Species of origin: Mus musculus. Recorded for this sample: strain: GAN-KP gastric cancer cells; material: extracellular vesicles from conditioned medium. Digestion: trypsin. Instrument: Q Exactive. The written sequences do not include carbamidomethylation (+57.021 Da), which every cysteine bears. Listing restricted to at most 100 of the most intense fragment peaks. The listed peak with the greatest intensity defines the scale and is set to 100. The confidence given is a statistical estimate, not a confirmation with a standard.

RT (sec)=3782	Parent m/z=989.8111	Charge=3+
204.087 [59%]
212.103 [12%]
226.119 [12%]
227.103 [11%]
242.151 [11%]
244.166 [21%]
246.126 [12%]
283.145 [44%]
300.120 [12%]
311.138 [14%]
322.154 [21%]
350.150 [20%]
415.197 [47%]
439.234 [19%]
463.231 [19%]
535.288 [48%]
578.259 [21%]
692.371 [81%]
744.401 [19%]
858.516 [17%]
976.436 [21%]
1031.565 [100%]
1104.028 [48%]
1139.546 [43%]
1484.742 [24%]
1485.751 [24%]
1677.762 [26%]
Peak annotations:
- y3 +YTR, 439.23
- y6 +PGV, 692.37
- y9 +PNK, 1031.57
- y15, 1677.76
- b3 +DIW, 415.20
- b4 +Y, 578.26
- LAG internal, 242.15
- IWY internal, 463.23
Top hit: DIWYLAGVVSWGDECGQPNKPGVYTR [low]